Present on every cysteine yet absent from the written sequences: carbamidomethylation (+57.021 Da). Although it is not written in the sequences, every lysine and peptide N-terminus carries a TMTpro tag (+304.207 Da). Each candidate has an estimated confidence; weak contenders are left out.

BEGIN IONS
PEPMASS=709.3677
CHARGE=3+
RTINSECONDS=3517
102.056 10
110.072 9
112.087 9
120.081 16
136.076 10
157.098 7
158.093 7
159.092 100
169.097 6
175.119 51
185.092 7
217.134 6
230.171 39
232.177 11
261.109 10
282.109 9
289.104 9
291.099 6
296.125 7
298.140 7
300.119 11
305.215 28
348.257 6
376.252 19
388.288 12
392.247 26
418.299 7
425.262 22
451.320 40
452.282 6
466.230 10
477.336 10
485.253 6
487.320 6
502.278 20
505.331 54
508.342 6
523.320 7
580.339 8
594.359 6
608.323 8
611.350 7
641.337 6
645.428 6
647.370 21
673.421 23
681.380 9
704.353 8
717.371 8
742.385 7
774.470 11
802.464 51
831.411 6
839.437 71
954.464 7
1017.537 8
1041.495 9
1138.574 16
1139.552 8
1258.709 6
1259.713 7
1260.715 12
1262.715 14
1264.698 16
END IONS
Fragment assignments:
175.119: y1 +R
425.262: y3 +IH
641.337: y5 +TD
742.385: y6 +T
839.437: y7 +P
954.464: y8 +D
1041.495: y9 +S
392.247: b1 +S
505.331: b2 +L
673.421: b4 +PA
802.464: b5 +E
158.093: y1-NH3
487.320: b2-H2O
477.336: a2
645.428: a4
774.470: a5
157.098: internal-PS-CO
169.097: internal-PA
185.092: internal-PS
282.109: internal-PSD-H2O
298.140: internal-PAE
300.119: internal-PSD
102.056: imm(E)
110.072: imm(H)
112.087: imm(R-NH3)
159.092: imm(W)
305.215: tag ion
Best hit: SLPAEWPSDPTTDIHR
Estimated confidence: 0.99
Modified residues: only the fixed ones; Mass error: +2.3 ppm; Matched intensity: 57%; Bonds covered: 11 of 15; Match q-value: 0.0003

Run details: The sample is from Arabidopsis thaliana. Experimental condition: material: seedlings; medium: MS solid medium. The proteins had been digested by trypsin. Instrument and fragmentation method: Q Exactive HF, HCD.